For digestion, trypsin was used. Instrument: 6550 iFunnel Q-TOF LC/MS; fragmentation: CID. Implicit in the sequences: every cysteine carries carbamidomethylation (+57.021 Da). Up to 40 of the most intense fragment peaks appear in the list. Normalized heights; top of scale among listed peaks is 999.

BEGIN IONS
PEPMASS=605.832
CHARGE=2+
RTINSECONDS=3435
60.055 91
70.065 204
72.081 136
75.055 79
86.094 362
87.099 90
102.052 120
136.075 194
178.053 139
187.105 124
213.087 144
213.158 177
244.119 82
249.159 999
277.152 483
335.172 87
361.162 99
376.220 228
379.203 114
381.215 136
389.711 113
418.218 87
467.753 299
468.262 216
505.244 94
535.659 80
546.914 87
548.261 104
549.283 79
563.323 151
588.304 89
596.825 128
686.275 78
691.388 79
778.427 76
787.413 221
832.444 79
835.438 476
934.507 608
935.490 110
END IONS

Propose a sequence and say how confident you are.
* LYVGSQALGFR, probability 0.99

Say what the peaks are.
a2 (249.159) | y9 (934.507) | b2 (277.152) | y8 (835.438) | imm. L/I (86.094) | y9 2+ (467.753) | b3 (376.220) | imm. Y (136.075) | y5 (563.323) | imm. V (72.081) | precursor-H2O 2+ (596.825) | y3 (379.203) | y7 2+ (389.711) | y8 2+ (418.218) | y6 (691.388) | y10 2+ (549.283) | b8 (832.444) | y7 (778.427)

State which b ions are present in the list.
b2, b3 and b8.

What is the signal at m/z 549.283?
At m/z 549.283 the ion is y10 2+, which denotes the last 10 residues (YVGSQALGFR), charge 2+.

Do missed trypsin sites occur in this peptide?
No.